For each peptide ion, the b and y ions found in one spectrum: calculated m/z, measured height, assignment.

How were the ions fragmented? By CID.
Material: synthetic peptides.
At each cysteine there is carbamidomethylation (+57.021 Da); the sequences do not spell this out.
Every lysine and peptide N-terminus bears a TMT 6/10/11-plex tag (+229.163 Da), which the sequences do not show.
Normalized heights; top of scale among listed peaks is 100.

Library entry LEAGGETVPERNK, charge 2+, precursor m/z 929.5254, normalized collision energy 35
343.254|14 b1
376.276|10 y1
472.297|41 b2
486.295|2 y6^2+
490.319|7 y2
536.819|7 y7^2+
543.334|19 b3
600.355|13 b4
601.341|2 y8^2+
629.851|11 y9^2+
646.420|41 y3
657.377|10 b5
658.362|6 y10^2+
684.870|9 b11^2+
693.881|45 y11^2+
741.891|11 b12^2+
758.402|18 y12^2+
775.462|5 y4
786.419|44 b6
872.515|100 y5
887.467|35 b7
971.584|20 y6
986.536|54 b8
1072.631|39 y7
1083.588|5 b9
1201.674|8 y8
1212.631|29 b10
1258.695|13 y9
1315.717|32 y10
1368.732|8 b11
1386.754|45 y11
1482.775|9 b12
1515.797|28 y12

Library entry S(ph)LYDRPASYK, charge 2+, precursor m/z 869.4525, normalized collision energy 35
376.276|27 y1
397.169|5 b1
472.726|2 b5^2+
475.785|34 y6^2+
510.253|3 b2
521.252|2 b6^2+
533.298|2 y7^2+
539.339|12 y2
556.771|18 b7^2+
600.287|3 b8^2+
626.371|6 y3
671.372|22 y9^2+
673.316|7 b3
681.818|23 b9^2+
697.408|12 y4
788.343|83 b4
794.461|36 y5
944.444|11 b5
950.562|100 y6
1041.497|3 b6
1065.589|12 y7
1112.534|3 b7
1228.652|10 y8
1341.736|9 y9
1362.629|3 b9

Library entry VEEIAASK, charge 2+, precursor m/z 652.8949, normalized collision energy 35
329.239|30 b1
376.276|76 y1
458.281|52 b2
463.308|43 y2
534.345|55 y3
587.324|93 b3
605.382|100 y4
700.408|74 b4
718.466|66 y5
771.445|59 b5
842.482|35 b6
847.509|53 y6
929.514|31 b7
976.551|66 y7

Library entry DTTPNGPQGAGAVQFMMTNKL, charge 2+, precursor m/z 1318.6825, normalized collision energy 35
446.245|7 b2
489.360|7 y2
547.292|29 b3
603.403|9 y3
644.345|2 b4
704.450|27 y4
706.386|2 y10^2+
734.896|1 y11^2+
758.388|24 b5
798.926|1 y13^2+
815.410|20 b6
835.491|31 y5
911.481|12 y15^2+
912.462|4 b7
939.992|8 y16^2+
966.531|33 y6
997.013|6 y17^2+
1040.521|29 b8
1045.540|39 y18^2+
1096.064|6 y19^2+
1097.542|18 b9
1113.600|39 y7
1146.588|34 y20^2+
1168.580|43 b10
1225.601|21 b11
1241.658|66 y8
1253.135|100 b20^2+
1296.638|48 b12
1340.727|32 y9
1395.707|29 b13
1411.764|18 y10
1468.785|64 y11
1523.765|18 b14
1539.823|16 y12
1596.844|39 y13
1670.834|13 b15
1724.902|4 y14
1801.874|12 b16
1821.955|22 y15
1878.977|24 y16
1932.915|7 b17
1993.020|4 y17

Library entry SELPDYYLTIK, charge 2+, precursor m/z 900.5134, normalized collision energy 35
317.202|9 b1
376.276|33 y1
446.245|72 b2
489.360|17 y2
559.329|66 b3
572.826|1 y7^2+
590.407|29 y3
656.382|4 b4
703.492|20 y4
771.409|88 b5
866.555|18 y5
934.472|19 b6
1029.618|74 y6
1097.535|21 b7
1144.645|5 y7
1210.619|19 b8
1241.698|100 y8
1311.667|10 b9
1354.782|22 y9
1424.751|9 b10
1483.825|6 y10